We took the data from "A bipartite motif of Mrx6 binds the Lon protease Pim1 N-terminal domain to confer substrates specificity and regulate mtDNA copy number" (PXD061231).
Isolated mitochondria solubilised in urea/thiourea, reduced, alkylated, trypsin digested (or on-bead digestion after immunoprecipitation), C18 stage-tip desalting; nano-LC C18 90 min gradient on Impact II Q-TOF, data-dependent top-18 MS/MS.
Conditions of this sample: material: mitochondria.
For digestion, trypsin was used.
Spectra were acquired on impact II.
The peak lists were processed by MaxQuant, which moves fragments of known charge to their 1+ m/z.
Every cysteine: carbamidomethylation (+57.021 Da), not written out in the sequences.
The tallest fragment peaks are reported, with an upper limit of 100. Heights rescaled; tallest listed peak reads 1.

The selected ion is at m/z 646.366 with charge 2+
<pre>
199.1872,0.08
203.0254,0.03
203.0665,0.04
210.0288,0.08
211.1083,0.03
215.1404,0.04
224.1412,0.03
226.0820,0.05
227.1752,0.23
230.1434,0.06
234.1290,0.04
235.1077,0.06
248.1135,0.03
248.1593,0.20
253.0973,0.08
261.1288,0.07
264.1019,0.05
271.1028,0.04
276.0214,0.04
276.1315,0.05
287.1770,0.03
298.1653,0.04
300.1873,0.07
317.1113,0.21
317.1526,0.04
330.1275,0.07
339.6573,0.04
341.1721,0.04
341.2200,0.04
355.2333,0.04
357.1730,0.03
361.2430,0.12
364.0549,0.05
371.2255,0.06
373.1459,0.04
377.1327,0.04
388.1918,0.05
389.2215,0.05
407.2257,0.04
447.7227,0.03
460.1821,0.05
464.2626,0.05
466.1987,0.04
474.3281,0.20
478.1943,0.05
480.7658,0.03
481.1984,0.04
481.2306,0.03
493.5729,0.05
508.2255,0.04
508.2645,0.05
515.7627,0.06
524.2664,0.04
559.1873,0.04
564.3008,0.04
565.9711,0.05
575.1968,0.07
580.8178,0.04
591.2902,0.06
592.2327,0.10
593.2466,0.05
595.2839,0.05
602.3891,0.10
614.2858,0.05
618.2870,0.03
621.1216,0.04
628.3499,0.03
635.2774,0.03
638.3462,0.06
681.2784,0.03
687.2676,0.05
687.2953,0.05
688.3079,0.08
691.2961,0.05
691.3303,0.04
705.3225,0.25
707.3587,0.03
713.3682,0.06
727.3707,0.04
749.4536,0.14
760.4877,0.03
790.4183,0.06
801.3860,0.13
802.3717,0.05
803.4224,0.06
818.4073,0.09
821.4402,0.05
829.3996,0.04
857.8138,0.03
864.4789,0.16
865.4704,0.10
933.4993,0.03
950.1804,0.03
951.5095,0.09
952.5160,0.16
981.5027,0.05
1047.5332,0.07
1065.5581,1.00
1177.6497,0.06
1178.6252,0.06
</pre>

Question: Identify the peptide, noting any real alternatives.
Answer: LINSDFQLITK
ID confidence: confident

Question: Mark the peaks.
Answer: y9 at 1065.56, b2 at 227.18, int(NSD) at 317.11, y2 at 248.16, y4 at 474.33, y7 at 864.48, y6 at 749.45, b7-NH3 at 801.39, y3 at 361.24, y5 at 602.39, y8 at 951.51, b7 at 818.41, y9-H2O at 1047.53, y10 at 1178.63, int(SDFQ) at 478.19, int(QLI) at 355.23, y10-H2O²⁺ at 580.82, b3 at 341.22, y8-H2O at 933.50

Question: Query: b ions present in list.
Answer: b2, b3 and b7.

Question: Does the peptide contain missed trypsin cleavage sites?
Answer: No missed cleavages.

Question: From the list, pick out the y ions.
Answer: y2, y3, y4, y5, y6, y7, y8, y9 and y10.